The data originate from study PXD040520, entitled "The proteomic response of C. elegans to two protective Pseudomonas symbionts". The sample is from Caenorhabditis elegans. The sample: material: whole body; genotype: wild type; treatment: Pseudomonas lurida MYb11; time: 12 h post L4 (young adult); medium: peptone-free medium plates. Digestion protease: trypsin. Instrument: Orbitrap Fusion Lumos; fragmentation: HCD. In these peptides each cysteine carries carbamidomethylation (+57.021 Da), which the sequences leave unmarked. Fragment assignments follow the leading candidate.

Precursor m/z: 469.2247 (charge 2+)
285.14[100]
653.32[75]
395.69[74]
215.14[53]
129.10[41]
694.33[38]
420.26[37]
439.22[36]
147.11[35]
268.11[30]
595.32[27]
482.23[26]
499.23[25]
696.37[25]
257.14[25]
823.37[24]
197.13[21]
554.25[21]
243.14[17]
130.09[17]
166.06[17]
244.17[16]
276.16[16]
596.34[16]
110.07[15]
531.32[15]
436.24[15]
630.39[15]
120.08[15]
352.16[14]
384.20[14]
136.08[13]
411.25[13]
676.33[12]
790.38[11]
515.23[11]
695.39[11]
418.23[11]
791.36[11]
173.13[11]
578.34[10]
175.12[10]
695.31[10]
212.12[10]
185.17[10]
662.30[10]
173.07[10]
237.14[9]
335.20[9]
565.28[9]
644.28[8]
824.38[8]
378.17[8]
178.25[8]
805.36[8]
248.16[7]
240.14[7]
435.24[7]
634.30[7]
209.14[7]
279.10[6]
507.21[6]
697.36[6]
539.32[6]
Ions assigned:
y1 +K 147.11
y2 +E 276.16
y3 +Y 439.22
y4 +D 554.25
y5 +V 653.32
y6 +H 790.38
y6^2+ 395.69
b2 +FH 285.14
b3 +V 384.20
b4 +D 499.23
b5 +Y 662.30
y1-H2O 129.10
y1-NH3 130.09
b5-H2O 644.28
a2 257.14
a5 634.30
int(HV-CO) 209.14
int(HV) 237.14
int(DY) 279.10
int(HVD) 352.16
int(VDY) 378.17
int(VDYE) 507.21
int(HVDY) 515.23
imm(H) 110.07
imm(F) 120.08
imm(Y) 136.08
Best hit: FHVDYEK
Assignment confidence: high
Molecular formula: C44H60N10O13
Matched intensity: 51%
From protein: Probable 4-aminobutyrate aminotransferase, mitochondrial (gta-1, Q21217)
Protein positions: 57-63
Neutral mass: 936.435 Da
Stretches of unproven order: none